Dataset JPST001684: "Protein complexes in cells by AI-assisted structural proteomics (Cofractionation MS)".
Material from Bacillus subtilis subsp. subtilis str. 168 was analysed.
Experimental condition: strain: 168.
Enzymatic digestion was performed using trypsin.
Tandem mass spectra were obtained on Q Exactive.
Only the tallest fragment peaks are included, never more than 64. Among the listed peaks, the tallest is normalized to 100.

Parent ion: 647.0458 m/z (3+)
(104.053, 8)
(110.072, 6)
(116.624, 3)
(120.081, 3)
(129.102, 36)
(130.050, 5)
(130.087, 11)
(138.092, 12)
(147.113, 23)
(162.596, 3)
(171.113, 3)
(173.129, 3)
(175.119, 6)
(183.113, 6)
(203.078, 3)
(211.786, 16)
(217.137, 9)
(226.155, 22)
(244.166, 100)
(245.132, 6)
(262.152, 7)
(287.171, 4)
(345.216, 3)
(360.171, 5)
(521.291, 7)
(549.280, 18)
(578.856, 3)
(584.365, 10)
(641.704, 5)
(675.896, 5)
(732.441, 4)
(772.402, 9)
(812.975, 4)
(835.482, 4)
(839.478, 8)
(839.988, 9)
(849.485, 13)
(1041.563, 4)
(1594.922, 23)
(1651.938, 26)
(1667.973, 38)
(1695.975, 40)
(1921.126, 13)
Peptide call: MLLREEIRPLVIMTPK [almost certain]
Modifications: none
Calculated monoisotopic mass: 1938.1158 Da
Error: -0.1 ppm
Protein: 2-oxoglutarate dehydrogenase E1 component (odhA, P23129)
Species: Bacillus subtilis
Order taken from the database: M1-L2, L3-E6, I7-R8, P9-V11
Assignments: 147.113 [y1]; 244.166 [y2]; 345.216 [y3]; 584.365 [y10^2]; 245.132 [b2]; 772.402 [b6]; 521.291 [b8^2]; 675.896 [b11^2]; 732.441 [b12^2]; 1594.922 [b13]; 1695.975 [b14]; 129.102 [y1-H2O]; 130.087 [y1-NH3]; 226.155 [y2-H2O]; 839.478 [b14-H2O^2]; 217.137 [a2]; 1667.973 [a14]; 104.053 [imm(M)]